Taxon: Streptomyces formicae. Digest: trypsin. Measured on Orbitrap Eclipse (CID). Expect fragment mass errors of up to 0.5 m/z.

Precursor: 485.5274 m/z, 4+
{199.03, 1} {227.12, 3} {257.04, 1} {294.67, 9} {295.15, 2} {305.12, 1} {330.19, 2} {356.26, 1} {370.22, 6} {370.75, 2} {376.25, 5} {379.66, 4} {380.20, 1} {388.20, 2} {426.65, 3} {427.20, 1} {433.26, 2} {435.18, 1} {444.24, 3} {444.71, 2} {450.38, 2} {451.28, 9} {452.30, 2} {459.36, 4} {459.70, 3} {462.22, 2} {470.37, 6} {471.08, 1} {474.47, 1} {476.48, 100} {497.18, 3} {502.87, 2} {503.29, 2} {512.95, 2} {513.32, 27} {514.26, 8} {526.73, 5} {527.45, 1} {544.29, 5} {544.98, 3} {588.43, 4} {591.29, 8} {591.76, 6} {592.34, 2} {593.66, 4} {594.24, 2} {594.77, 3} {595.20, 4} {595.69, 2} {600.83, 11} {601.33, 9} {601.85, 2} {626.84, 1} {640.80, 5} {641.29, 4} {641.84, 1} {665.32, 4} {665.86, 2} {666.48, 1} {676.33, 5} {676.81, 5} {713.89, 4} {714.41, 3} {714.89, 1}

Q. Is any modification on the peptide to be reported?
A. Yes. Modification list: a TMTpro tag on the N-terminus and a TMTpro tag on K12.

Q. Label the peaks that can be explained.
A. y1 451.28 | y2 588.43 | y2 2+ 294.67 | y7 2+ 544.29 | y8 2+ 600.83 | y10 2+ 713.89 | y10 3+ 476.48 | b1 376.25 | b2 513.32 | y1 isotope 452.30 | b2 isotope 514.26

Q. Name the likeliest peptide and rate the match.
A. {"[+304.2071]-AHPELAEEVAHK[+304.2071]": "almost certain, 99%"}

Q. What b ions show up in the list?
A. b1 and b2.

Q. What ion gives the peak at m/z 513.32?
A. The peak at m/z 513.32 belongs to b2, i.e. the first 2 residues (AH), charge 1+.

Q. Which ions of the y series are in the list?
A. y1, y2, y7, y8 and y10.

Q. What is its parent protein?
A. Ribose-phosphate pyrophosphokinase (prs, A0A291QA31), residues 19 to 30.